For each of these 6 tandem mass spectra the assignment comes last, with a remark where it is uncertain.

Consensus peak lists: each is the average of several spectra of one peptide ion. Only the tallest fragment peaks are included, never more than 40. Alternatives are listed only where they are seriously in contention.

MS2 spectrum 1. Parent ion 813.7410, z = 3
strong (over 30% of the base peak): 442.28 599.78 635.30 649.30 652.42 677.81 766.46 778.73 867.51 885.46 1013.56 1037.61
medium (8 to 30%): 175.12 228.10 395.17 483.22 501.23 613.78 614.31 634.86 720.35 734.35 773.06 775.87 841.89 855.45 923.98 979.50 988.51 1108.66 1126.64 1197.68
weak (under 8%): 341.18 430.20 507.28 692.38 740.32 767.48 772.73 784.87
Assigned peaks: {"175.12": "y1", "442.28": "y4", "652.42": "y6", "766.46": "y7", "867.51": "y8", "1037.61": "y10", "1108.66": "y11", "740.32": "b7", "228.10": "b3-18", "341.18": "b4-18"}
Matches:
1. ASSIEHDGQAM[Carbamidomethyl]FAGLTNPLPVAR (prob. 0.80)
2. ASSIEH[Carbamidomethyl]DGQAMFAGLTNPLPVAR (prob. 0.05)
Localization is not certain.
Protein match: Bifunctional protein TrpGD (trpGD, P00904)

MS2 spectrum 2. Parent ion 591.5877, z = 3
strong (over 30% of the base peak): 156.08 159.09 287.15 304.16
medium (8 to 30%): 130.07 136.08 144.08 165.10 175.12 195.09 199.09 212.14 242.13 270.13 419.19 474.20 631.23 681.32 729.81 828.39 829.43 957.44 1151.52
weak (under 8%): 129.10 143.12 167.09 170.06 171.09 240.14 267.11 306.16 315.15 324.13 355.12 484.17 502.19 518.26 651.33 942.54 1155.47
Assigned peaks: {"175.12": "y1", "304.16": "y2", "419.19": "y3", "518.26": "y4", "681.32": "y5", "828.39": "y6", "957.44": "y7", "1151.52": "y9", "729.81": "y11^2+", "315.15": "b2", "287.15": "a2", "167.09": "int GH-28", "195.09": "int GH", "267.11": "int HE", "324.13": "int GHE", "355.12": "int C[Carbamidomethyl]GH", "484.17": "int C[Carbamidomethyl]GHE", "502.19": "int FC[Carbamidomethyl]GH", "136.08": "immonium Y", "159.09": "immonium W"}
Matches:
1. [Carbamidomethyl]-AWFC[Carbamidomethyl]GHEFYVDER (prob. 0.99)
Protein match: Ribosomal protein uL3 glutamine methyltransferase (prmB, P39199); Stretches of unproven order: A1-W2, F3-C4, G5-H6

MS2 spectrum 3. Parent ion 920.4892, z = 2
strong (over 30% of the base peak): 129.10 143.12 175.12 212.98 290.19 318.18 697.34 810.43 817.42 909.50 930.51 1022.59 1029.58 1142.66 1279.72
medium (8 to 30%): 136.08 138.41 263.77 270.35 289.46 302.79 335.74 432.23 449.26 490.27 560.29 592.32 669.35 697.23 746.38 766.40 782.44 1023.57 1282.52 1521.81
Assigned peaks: {"175.12": "y1", "490.27": "y4", "746.38": "y6", "817.42": "y7", "930.51": "y8", "1029.58": "y9", "1142.66": "y10", "1279.72": "y11", "1521.81": "y14", "1023.57": "b9"}
Matches:
1. [Carboxymethyl]-LFGGQHLVIAQQSLDR (prob. 0.99)
Protein match: Probable ketoamine kinase YniA (yniA, P77739); Stretches of unproven order: L1-F2, G3-Q5, S13-D15

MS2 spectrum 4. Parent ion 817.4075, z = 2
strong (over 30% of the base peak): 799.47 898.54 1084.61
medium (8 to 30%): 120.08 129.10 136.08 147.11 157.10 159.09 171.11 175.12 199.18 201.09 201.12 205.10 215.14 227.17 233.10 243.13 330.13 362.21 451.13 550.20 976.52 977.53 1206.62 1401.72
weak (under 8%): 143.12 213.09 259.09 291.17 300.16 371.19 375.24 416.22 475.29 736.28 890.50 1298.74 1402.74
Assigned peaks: {"175.12": "y1", "375.24": "y3", "799.47": "y7", "898.54": "y8", "1084.61": "y9", "1401.72": "y12", "233.10": "b2", "451.13": "b4", "550.20": "b5", "736.28": "b6", "205.10": "a2", "201.12": "int SL", "159.09": "immonium W", "1402.74": "y12 13C"}
Matches:
1. TMCDVWVPVVESLR (prob. 0.99)
Protein match: PEP-dependent dihydroxyacetone kinase, ADP-binding subunit DhaL (dhaL, P76014); Stretches of unproven order: T1-M2, C3-D4, P8-E11, S12-L13

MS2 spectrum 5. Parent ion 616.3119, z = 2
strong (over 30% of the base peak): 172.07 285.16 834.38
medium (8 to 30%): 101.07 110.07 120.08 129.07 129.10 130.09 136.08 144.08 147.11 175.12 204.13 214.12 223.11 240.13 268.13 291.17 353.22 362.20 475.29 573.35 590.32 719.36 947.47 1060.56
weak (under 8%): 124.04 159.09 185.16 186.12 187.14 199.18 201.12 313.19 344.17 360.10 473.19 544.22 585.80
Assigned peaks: {"147.11": "y1", "204.13": "y2", "291.17": "y3", "362.20": "y4", "475.29": "y5", "590.32": "y6", "719.36": "y7", "834.38": "y8", "947.47": "y9", "1060.56": "y10", "172.07": "b1", "285.16": "b2", "129.10": "y1-18", "130.09": "y1-17", "186.12": "y2-18", "268.13": "b2-17", "144.08": "a1", "360.10": "int DED", "473.19": "int IDED", "101.07": "immonium Q"}
Matches:
1. [Carbamyl]-QIIDEDLASGK (prob. 0.99)
Protein match: Glutamine--tRNA ligase (glnS, P00962); Stretches of unproven order: none

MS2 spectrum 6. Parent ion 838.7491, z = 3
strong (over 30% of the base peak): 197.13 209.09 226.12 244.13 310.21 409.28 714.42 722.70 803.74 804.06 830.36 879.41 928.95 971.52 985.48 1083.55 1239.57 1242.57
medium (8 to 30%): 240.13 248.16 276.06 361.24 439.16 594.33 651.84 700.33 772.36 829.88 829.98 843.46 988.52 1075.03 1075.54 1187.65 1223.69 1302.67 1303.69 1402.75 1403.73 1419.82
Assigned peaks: {"248.16": "y2", "361.24": "y3", "714.42": "y7", "843.46": "y8", "971.52": "y9", "244.13": "b2", "772.36": "b14^2+", "1242.57": "y11-17", "226.12": "b2-18", "310.21": "int PVI", "409.28": "int PVIV"}
Matches:
1. DKPVIVVDGSGM[Carbamidomethyl]QC[Carbamidomethyl]QEPANALTK (prob. 0.80)
2. DKPVIVVD[Carbamidomethyl]GSGMQC[Carbamidomethyl]QEPANALTK (prob. 0.10)
Localization is not certain.
Protein match: Uncharacterized protein YibN (yibN, P0AG27)

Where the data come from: The analysed material came from Escherichia coli. Dissociation method: HCD.